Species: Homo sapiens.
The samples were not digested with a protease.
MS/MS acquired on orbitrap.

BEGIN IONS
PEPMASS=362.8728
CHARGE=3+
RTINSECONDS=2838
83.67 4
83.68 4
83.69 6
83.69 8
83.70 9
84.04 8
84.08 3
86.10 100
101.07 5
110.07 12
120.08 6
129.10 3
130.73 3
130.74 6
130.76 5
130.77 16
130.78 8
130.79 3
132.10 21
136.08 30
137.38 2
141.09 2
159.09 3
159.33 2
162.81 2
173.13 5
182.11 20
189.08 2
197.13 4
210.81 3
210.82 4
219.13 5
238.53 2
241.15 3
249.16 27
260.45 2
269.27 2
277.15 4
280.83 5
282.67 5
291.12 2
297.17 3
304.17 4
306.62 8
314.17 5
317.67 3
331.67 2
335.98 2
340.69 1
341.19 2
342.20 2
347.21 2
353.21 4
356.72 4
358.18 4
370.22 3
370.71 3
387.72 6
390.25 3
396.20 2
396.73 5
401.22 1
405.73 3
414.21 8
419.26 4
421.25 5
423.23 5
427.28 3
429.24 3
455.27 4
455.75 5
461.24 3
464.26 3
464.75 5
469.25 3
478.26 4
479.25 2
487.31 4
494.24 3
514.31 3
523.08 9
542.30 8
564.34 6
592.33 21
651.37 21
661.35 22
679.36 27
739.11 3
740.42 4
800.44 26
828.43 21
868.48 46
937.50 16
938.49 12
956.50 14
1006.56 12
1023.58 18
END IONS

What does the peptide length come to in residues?
9 residues long.

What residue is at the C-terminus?
Leucine or isoleucine, i.e. L/I.

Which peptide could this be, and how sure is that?
YIHGRLQSL (99%)

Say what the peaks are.
immonium Q-NH3	84.04
immonium L/I	86.10
immonium Q	101.07
immonium H	110.07
y1	132.10
immonium Y	136.08
y2	219.13
a2	249.16
b2	277.15
b5++	314.17
b6++	370.71
y7-H2O++	396.73
y7++	405.73
b3	414.21
internal-GRLQ	455.27
b8-H2O++	469.25
b8++	478.26
b6	740.42
b7	868.48
b8-H2O	937.50
b8-NH3	938.49

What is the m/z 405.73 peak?
The ion y7++ gives the peak at m/z 405.73; it corresponds to the last 7 residues (HGRLQSL), charge 2+.

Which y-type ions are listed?
y1, y2 and y7.

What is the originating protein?
DNA excision repair protein ERCC-1 (ERCC1, P07992), residues 152 to 160.

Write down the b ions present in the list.
b2, b3, b5, b6, b7 and b8.